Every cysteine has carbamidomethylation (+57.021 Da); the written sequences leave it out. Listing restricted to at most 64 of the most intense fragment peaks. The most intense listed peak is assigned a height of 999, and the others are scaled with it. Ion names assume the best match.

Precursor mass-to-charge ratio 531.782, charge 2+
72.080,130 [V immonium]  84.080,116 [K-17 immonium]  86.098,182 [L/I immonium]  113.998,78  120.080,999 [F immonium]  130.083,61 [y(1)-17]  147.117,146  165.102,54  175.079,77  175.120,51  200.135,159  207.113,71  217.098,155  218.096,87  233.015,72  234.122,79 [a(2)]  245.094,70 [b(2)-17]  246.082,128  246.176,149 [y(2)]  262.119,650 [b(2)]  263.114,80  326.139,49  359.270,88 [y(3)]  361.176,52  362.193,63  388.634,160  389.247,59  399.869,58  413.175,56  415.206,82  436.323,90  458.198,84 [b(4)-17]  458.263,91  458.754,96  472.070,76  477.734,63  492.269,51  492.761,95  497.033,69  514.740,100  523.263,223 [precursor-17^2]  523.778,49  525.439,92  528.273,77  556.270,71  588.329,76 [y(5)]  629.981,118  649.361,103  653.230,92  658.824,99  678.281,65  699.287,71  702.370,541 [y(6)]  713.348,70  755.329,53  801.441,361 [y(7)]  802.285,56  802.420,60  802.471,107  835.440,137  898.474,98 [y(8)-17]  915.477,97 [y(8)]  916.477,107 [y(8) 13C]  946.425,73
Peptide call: FNVNNDLVK
Probability: 0.99
Mods: none; Molecular formula: C47H75N13O15; Calculated monoisotopic mass: 1061.5506 Da; Taxon: Haloferax mediterranei; Residues the ladder does not order: N5-D6, V8-K9

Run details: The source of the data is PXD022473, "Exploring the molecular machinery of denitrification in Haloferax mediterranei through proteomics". Organism(s): Haloferax mediterranei ATCC 33500. Experimental condition: strain: R-4 (ATCC 33500); material: membrane fraction (detergent micelles); genotype: wild type; treatment: anaerobic with 50 mM nitrate (denitrifying); time: 6 days anaerobic incubation; medium: 20% salt water with 0.5% yeast extract; extract: Triton X-100 solubilised membrane proteins; method: reversed-phase peptide LC, positive ESI QTOF, Auto MS/MS. Protease used: trypsin. Fragmented by CID.